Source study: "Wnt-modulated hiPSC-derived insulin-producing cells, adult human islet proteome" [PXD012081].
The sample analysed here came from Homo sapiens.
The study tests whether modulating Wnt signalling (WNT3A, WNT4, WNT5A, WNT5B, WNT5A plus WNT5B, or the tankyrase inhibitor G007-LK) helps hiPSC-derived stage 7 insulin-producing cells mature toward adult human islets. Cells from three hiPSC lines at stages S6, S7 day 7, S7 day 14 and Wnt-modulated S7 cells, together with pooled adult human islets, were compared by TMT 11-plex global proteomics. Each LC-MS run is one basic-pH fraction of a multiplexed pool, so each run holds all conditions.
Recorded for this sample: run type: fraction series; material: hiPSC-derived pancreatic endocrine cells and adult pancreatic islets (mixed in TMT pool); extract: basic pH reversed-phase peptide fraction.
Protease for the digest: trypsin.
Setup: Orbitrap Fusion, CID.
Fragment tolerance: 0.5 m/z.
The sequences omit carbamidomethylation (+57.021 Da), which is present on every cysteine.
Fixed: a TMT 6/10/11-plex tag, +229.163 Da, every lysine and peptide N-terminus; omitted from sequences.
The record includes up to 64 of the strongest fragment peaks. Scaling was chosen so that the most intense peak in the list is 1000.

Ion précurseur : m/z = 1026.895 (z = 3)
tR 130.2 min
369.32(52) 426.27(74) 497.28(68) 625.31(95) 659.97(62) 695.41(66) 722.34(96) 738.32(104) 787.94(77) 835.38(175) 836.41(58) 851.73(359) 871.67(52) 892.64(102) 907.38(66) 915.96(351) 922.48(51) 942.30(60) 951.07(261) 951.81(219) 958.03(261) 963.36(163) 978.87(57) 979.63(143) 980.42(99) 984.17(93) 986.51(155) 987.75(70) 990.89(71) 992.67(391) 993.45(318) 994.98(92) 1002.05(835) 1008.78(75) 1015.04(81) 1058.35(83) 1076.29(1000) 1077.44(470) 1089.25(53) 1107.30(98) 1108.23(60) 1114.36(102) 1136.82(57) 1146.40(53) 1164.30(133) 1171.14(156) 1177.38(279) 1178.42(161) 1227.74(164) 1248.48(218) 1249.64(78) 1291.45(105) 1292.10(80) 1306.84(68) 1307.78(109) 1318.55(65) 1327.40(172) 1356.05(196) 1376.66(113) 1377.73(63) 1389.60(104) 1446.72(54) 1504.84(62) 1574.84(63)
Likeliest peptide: HELLLGAGSGPGAGQQQATPGALLQAGPPR (0.99)
Modifications: only the fixed ones | Elemental formula: C131[13C]4H221N40[15N]O41 | Calculated monoisotopic mass: 3077.6573 Da | Species: Homo sapiens | Precursor neutral mass: 3077.663 Da | Order not shown by the fragments: H1-L4, G6-A7, G8-S9, P11-G12, P20-G21, P28-R30
Labelled peaks: 497.28 (y5) | 625.31 (y6) | 738.32 (y7) | 922.48 (y9) | 1076.29 (y11) | 1177.38 (y12) | 1248.48 (y13) | 1376.66 (y14) | 1504.84 (y15) | 958.03 (y20 2+) | 986.51 (y21 2+) | 722.34 (b4) | 835.38 (b5) | 963.36 (b7) | 1107.30 (b9) | 1164.30 (b10) | 1318.55 (b12) | 659.97 (b12 2+) | 1389.60 (b13) | 695.41 (b13 2+) | 1446.72 (b14) | 1574.84 (b15) | 787.94 (b15 2+) | 851.73 (b16 2+) | 915.96 (b17 2+) | 951.81 (b18 2+) | 1002.05 (b19 2+) | 1114.36 (b22 2+) | 1171.14 (b23 2+) | 1227.74 (b24 2+) | 1291.45 (b25 2+) | 1327.40 (b26 2+) | 1356.05 (b27 2+) | 1146.40 (b10-H2O) | 942.30 (b18-H2O 2+) | 1058.35 (y23 2+ or y11-H2O) | 836.41 (b5 M+1) | 1077.44 (y11 M+1) | 1108.23 (b9 M+1) | 1178.42 (y12 M+1) | 1249.64 (y13 M+1) | 1377.73 (y14 M+1)